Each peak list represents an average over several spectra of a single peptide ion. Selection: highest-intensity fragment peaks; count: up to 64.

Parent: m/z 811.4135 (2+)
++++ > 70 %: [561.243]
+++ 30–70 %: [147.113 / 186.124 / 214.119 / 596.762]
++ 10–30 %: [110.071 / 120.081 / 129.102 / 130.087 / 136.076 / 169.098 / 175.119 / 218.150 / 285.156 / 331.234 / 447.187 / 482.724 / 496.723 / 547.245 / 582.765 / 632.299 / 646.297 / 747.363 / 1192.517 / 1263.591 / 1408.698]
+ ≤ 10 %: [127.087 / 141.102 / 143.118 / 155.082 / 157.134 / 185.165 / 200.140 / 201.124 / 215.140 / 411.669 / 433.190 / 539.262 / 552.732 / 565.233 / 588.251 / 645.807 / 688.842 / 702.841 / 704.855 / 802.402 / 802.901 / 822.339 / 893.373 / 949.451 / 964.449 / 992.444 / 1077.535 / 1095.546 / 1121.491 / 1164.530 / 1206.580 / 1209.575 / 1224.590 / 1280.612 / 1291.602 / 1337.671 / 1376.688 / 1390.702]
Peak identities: y1+ at 147.113 | y2+ at 218.150 | y3+ at 331.234 | y10+ at 1095.546 | y11+ at 1224.590 | y12+ at 1337.671 | y13+ at 1408.698 | y13++ at 704.855 | b2+ at 214.119 | b3+ at 285.156 | b7+ at 822.339 | b8+ at 893.373 | b9+ at 992.444 | b10+ at 1121.491 | b11+ at 1192.517 | b12+ at 1291.602 | y1-H2O+ at 129.102 | y1-NH3+ at 130.087 | y2-H2O+ at 200.140 | y2-NH3+ at 201.124 | y10-H2O+ at 1077.535 | y11-H2O+ at 1206.580 | y13-H2O+ at 1390.702 | a2+ at 186.124 | a9+ at 964.449 | a11+ at 1164.530 | a12+ at 1263.591 | precursor-H2O++ at 802.402 | precursor-NH3++ at 802.901
Leading candidate: NVALEEQAVEAVLAK plus a potassium ion in place of a proton (+37.956 Da), site not determined
Conf.: 99%
Also possible: n/a
Protein's organism: Escherichia coli

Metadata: The biological material was derived from Escherichia coli. These are HCD spectra.